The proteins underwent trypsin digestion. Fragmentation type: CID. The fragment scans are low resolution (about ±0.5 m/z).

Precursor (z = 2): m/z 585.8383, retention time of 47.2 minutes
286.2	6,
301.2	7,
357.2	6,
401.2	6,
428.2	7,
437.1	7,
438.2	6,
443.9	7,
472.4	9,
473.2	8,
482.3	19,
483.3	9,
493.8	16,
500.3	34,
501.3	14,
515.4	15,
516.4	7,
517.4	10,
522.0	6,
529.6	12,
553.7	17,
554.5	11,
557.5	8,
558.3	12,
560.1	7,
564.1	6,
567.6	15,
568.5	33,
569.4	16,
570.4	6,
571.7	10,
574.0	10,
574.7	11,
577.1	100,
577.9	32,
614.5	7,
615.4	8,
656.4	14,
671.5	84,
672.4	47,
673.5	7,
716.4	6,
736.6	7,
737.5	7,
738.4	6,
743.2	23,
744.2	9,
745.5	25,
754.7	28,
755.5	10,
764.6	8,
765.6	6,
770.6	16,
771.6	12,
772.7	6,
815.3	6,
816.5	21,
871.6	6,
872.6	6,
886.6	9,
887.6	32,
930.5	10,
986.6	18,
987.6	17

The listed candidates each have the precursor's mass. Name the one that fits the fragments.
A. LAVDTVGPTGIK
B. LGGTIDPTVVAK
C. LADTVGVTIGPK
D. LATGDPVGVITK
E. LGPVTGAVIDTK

Choose C, LADTVGVTIGPK.

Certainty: 99%
Peak labels:
577.1 parent-H2O++
671.5 y7
672.4 y7 M+1
500.3 b5
482.3 b5-H2O
986.6 y10
493.8 y10++
770.6 y8
515.4 y5
501.3 b5 M+1
656.4 b7
472.4 a5
557.5 b6
614.5 y6
516.4 y5 M+1
301.2 y3
871.6 y9
401.2 b4